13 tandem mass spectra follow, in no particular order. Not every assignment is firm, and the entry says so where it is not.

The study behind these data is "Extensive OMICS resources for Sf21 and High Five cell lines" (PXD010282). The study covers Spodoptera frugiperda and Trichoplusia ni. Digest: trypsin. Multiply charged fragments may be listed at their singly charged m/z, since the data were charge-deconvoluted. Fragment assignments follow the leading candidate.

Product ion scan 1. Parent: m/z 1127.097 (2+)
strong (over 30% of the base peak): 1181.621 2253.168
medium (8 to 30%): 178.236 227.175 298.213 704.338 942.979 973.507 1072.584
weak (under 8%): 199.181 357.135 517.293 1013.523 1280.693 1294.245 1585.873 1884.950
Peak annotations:
199.181 → a_2+
227.175 → b_2+
298.213 → b_3+
517.293 → y_4+
942.979 → y_18++
973.507 → b_10+
1013.523 → y_9+
1072.584 → b_11+
1181.621 → y_11+
1280.693 → y_12+
1884.950 → y_18+
Rank 1: LLAAPDSPAHVPAGPDVQQLEK 0.90
Formula: C100H161N27O32
Theoretical neutral mass: 2252.1801 Da
Backbone bonds with an ion: 7 of 21
Taxon: Trichoplusia ni
Stretches of unproven order: P5-H10, P12-A13, G14-Q18, Q19-K22

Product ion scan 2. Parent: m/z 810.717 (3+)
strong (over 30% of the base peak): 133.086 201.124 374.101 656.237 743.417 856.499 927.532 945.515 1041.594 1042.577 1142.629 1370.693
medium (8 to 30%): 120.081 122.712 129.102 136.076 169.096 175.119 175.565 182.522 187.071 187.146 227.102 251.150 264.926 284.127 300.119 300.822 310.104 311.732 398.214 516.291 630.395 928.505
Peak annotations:
175.119 → y_1+
310.104 → b_3-CH4SO+
374.101 → b_3+
516.291 → y_4+
656.237 → b_6+
743.417 → y_6+
856.499 → y_7+
927.532 → y_8+
1041.594 → y_9+
1142.629 → y_10+
Rank 1: [-17.0265]-QDM[+15.9949]PNAM[+15.9949]TAAELTNALNLNNLR 0.90
Formula: C99H164N30O37S2
Theoretical neutral mass: 2429.1315 Da
Backbone bonds with an ion: 9 of 21
Taxon: Spodoptera frugiperda
Stretches of unproven order: Q1-M3, P4-A6, M7-L12, N17-L18, N19-L21

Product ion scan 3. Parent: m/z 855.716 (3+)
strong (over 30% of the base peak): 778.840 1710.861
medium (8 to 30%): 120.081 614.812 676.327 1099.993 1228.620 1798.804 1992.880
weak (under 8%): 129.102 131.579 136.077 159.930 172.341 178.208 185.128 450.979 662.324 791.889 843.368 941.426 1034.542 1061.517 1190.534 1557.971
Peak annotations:
120.081 → imm F
129.102 → a_2+
136.077 → imm Y
662.324 → y_5+
778.840 → y_12++
843.368 → y_13++
1798.804 → y_14+
Rank 1: GVFSTQM[+15.9949]IEPYQNNYDSERDR 0.60; else another sequence or form 0.40

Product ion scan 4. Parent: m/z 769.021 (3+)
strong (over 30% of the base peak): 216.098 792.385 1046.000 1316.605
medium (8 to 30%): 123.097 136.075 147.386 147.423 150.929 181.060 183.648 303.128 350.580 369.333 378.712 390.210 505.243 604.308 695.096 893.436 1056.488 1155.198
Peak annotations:
136.075 → imm Y
216.098 → b_2+
303.128 → b_3+
390.210 → y_3+
505.243 → y_4+
604.308 → y_5+
792.385 → y_7+
893.436 → y_8+
1056.488 → y_9+
1316.605 → y_11+
Rank 1: SQSPIDHHSPYYTSTVDSQR 0.90
Formula: C98H145N29O36
Theoretical neutral mass: 2304.0407 Da
Backbone bonds with an ion: 9 of 19
Taxon: Trichoplusia ni
Stretches of unproven order: S1-Q2, P4-S9, P10-Y11, S14-T15, S18-R20

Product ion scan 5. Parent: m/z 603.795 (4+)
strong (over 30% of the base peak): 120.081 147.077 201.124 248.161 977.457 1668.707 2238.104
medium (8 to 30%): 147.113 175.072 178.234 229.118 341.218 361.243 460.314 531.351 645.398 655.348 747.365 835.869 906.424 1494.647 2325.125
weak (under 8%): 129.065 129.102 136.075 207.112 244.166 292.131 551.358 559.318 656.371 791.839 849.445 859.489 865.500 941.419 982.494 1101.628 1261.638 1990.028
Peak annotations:
120.081 → imm F
129.102 → y_1-H2O+
147.077 → a_2+
147.113 → y_1+
175.072 → b_2+
201.124 → internal EV-CO
229.118 → internal EV
248.161 → y_2+
361.243 → y_3+
460.314 → y_4+
531.351 → y_5+
645.398 → y_6+
849.445 → y_15++
859.489 → y_8+
941.419 → b_17++
1101.628 → y_10+
1261.638 → y_11+
1668.707 → b_15+
2238.104 → y_20+
2325.125 → y_21+
Rank 1: SSFQGHAAEVHC[+57.0215]LEDVNAVLTK 0.99
Formula: C103H162N30O35S
Theoretical neutral mass: 2411.1540 Da
Backbone bonds with an ion: 13 of 21
Taxon: Trichoplusia ni
Stretches of unproven order: F3-A7, A8-H11, L13-E14

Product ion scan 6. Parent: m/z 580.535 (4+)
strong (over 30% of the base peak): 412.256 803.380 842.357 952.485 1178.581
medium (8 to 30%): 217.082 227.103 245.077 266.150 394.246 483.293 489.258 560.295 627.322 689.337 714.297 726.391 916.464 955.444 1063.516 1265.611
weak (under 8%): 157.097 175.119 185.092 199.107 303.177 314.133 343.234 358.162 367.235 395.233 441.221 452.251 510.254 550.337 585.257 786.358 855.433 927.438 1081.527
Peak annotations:
157.097 → internal SP-CO
175.119 → y_1+
185.092 → internal SP
199.107 → internal PE-CO
227.103 → internal PE
314.133 → internal SPE
441.221 → y_3+
585.257 → b_5+
627.322 → y_5+
714.297 → b_6+
726.391 → y_6+
842.357 → b_7+
855.433 → y_7+
952.485 → y_8+
955.444 → b_8+
1063.516 → y_9-H2O+
1081.527 → y_9+
1178.581 → y_10+
1265.611 → y_11+
Rank 1: NRGPC[+57.0215]EQLVSPEPEVSVHER 0.99
Formula: C96H155N31O34S
Theoretical neutral mass: 2318.1073 Da
Backbone bonds with an ion: 13 of 19
Stretches of unproven order: N1-C5, S16-V17, H18-E19

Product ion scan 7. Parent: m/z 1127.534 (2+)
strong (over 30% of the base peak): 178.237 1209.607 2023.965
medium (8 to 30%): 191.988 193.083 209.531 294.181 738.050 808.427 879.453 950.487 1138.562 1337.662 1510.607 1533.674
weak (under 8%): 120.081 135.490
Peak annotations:
120.081 → imm F
294.181 → y_2+
879.453 → y_8+
950.487 → y_9+
1138.562 → y_11+
1209.607 → y_12+
1337.662 → y_13+
2023.965 → y_20+
Rank 1: [+42.0106]-TSPGPSNSFQATSAAASVQEFK 0.90
Formula: C97H148N26O36
Theoretical neutral mass: 2253.0550 Da
Backbone bonds with an ion: 7 of 21
Taxon: Trichoplusia ni
Stretches of unproven order: T1-S2, P3-F9, T12-S13, A15-E20, F21-K22

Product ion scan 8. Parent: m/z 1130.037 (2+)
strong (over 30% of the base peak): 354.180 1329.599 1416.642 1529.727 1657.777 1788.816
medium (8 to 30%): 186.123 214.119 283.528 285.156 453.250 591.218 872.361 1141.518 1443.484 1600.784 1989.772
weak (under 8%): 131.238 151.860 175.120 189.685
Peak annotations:
175.120 → y_1+
186.123 → a_2+
214.119 → b_2+
285.156 → b_3+
354.180 → b_4-H2O+
453.250 → b_5-H2O+
1141.518 → y_12+
1329.599 → y_14+
1416.642 → y_15+
1529.727 → y_16+
1600.784 → y_17+
1657.777 → y_18+
1788.816 → y_19+
Rank 1: NVASVMGALSSTSSSFGNAAASSR 0.90
Formula: C91H151N29O36S
Theoretical neutral mass: 2258.0597 Da
Backbone bonds with an ion: 10 of 23
Taxon: Trichoplusia ni
Stretches of unproven order: N1-V2, S4-V5, S11-T12, S13-S23

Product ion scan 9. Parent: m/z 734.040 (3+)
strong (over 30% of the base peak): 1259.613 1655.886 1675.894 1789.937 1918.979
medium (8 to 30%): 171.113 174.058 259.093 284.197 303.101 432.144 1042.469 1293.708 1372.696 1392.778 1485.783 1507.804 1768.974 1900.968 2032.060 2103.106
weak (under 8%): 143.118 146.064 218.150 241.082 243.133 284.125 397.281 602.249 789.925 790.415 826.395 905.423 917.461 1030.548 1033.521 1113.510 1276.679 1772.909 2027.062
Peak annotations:
146.064 → a_1+
174.058 → b_1+
218.150 → y_2+
284.197 → internal IGI
303.101 → b_2+
397.281 → internal IGII
432.144 → b_3+
602.249 → b_5+
905.423 → y_8+
1033.521 → y_9+
1259.613 → y_11+
1372.696 → y_12+
1485.783 → y_13+
1655.886 → y_15+
1768.974 → y_16+
2027.062 → y_18+
Rank 1: [+42.0106]-MEEIGIILPEKDDQITDAK 0.99
Formula: C95H158N22O35S
Theoretical neutral mass: 2199.0981 Da
Backbone bonds with an ion: 11 of 18
Taxon: Trichoplusia ni
Stretches of unproven order: P9-E10, D12-D17, A18-K19

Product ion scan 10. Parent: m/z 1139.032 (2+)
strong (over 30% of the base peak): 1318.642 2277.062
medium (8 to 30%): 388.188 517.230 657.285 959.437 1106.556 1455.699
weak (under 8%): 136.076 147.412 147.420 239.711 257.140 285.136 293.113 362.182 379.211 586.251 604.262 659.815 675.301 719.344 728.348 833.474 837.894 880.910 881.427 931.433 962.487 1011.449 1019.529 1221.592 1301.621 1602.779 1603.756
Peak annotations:
136.076 → imm Y
257.140 → internal FH-CO
285.136 → internal FH
293.113 → internal YE
362.182 → y_3-NH3+
379.211 → y_3+
388.188 → b_3+
517.230 → b_4+
586.251 → b_10++
604.262 → b_5+
657.285 → b_6-H2O+
659.815 → y_12++
675.301 → b_6+
719.344 → y_13-H2O++
728.348 → y_13++
833.474 → y_7+
880.910 → y_16++
931.433 → a_8+
959.437 → b_8+
962.487 → y_8+
1019.529 → y_9+
1106.556 → y_10+
1221.592 → y_11+
1301.621 → y_12-NH3+
1318.642 → y_12+
1455.699 → y_13+
1602.779 → y_14+
2277.062 → prec+
Rank 1: [-17.0265]-QLYESAFHPDSGELQNVFGR 0.99
Formula: C102H145N27O33
Theoretical neutral mass: 2276.0498 Da
Backbone bonds with an ion: 12 of 19
Stretches of unproven order: Q1-Y3, L14-V17, F18-R20

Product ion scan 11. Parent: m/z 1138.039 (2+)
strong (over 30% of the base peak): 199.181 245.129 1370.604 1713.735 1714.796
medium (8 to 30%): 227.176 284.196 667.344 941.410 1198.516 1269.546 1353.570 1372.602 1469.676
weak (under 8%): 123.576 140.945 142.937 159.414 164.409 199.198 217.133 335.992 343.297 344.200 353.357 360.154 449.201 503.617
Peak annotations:
199.181 → a_2+
217.133 → internal PF-CO
227.176 → b_2+
245.129 → internal PF
284.196 → b_3+
344.200 → internal PFV
360.154 → internal DPF
449.201 → internal IGYD
667.344 → y_6+
941.410 → y_8+
1198.516 → y_10+
1269.546 → y_11+
1353.570 → y_12-NH3+
1370.604 → y_12+
1469.676 → y_13+
Rank 1: IIGYDPFVTAEQC[+57.0215]NSFNATK 0.90
Formula: C101H151N25O33S
Theoretical neutral mass: 2274.0627 Da
Backbone bonds with an ion: 8 of 19
Taxon: Trichoplusia ni
Stretches of unproven order: Y4-F7, E11-Q12, C13-N14, S15-K20

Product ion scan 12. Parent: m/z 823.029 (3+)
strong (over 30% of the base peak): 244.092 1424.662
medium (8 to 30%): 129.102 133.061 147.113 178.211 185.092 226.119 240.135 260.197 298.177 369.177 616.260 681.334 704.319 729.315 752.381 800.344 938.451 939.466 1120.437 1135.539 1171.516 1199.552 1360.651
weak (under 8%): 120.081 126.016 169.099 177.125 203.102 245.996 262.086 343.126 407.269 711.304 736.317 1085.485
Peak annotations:
120.081 → imm F
129.102 → y_1-H2O+
147.113 → y_1+
169.099 → internal PA
226.119 → internal QP
240.135 → internal PAA
244.092 → b_2+
260.197 → y_2+
262.086 → internal NM[+15.9949]
369.177 → internal PAAE
407.269 → y_3+
704.319 → y_11-NH3++
752.381 → y_6+
938.451 → y_7+
1085.485 → y_8+
1135.539 → y_9-CH4SO+
1199.552 → y_9+
1360.651 → y_11-CH4SO+
1424.662 → y_11+
Rank 1: DQPAAEGSSEAPQNM[+15.9949]WSEEFIK 0.90
Formula: C105H155N27O40S
Theoretical neutral mass: 2466.0645 Da
Backbone bonds with an ion: 9 of 21
Taxon: Trichoplusia ni
Stretches of unproven order: D1-Q2, P3-A11, P12-Q13, S17-E19

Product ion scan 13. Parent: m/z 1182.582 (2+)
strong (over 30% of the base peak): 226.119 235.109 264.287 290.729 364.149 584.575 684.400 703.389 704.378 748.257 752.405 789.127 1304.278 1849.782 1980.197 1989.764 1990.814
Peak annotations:
235.109 → b_2+
364.149 → b_3+
684.400 → y_6+
Rank 1: YAEVMGIQVDESWATPAQQLK 0.60; else another sequence or form 0.40